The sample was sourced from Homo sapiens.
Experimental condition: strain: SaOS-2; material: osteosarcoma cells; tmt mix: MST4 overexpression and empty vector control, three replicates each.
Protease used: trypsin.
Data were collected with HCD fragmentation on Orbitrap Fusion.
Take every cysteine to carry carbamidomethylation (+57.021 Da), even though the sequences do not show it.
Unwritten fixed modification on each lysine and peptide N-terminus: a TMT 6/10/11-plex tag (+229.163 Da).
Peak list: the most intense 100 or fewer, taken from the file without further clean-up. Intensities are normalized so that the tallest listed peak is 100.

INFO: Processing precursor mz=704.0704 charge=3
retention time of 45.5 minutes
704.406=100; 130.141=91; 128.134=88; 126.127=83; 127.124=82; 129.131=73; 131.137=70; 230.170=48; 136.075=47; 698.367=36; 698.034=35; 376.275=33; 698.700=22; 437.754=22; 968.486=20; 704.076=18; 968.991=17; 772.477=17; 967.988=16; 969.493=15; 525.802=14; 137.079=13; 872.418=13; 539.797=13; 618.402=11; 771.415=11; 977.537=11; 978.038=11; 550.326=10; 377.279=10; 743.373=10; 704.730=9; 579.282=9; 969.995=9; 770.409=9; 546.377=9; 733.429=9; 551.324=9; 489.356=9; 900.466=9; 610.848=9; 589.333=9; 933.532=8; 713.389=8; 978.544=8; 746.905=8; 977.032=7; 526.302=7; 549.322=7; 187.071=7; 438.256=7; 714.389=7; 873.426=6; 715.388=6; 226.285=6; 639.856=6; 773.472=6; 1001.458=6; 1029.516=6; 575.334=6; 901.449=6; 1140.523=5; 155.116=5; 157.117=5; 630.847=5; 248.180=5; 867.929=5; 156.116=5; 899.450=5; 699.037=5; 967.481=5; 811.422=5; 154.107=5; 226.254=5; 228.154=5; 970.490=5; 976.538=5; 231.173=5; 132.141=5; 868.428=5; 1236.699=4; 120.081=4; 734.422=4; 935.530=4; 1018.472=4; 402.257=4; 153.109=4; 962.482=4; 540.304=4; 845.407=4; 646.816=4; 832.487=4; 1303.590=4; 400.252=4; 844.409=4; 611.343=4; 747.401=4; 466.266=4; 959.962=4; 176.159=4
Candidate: GDKDGFVTVDELK [99%]
Error: -1.5 ppm
Intensity explained: 49%
Bond coverage: 9 of 12
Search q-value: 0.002
Protein match: Calumenin (CALU, O43852)
Position in protein: 82-94
Order taken from the database: G1-D4
Explained peaks: 130.141 reporter ion; 128.134 reporter ion; 126.127 reporter ion; 127.124 reporter ion; 129.131 reporter ion; 131.137 reporter ion; 230.170 whole tag; 376.275 y_1; 437.754 b_4 2+; 539.797 b_6 2+; 618.402 y_3; 377.279 y_1 M+1; 733.429 y_4; 489.356 y_2; 589.333 b_7 2+; 933.532 y_6; 746.905 b_10 2+; 438.256 b_4 2+ M+1; 639.856 b_8 2+; 630.847 b_8-H2O 2+; 811.422 b_11 2+; 231.173 whole tag M+1; 132.141 reporter ion M+1; 1236.699 y_9; 120.081 imm F; 540.304 b_6 2+ M+1; 832.487 y_5; 747.401 b_10 2+ M+1; 466.266 b_5 2+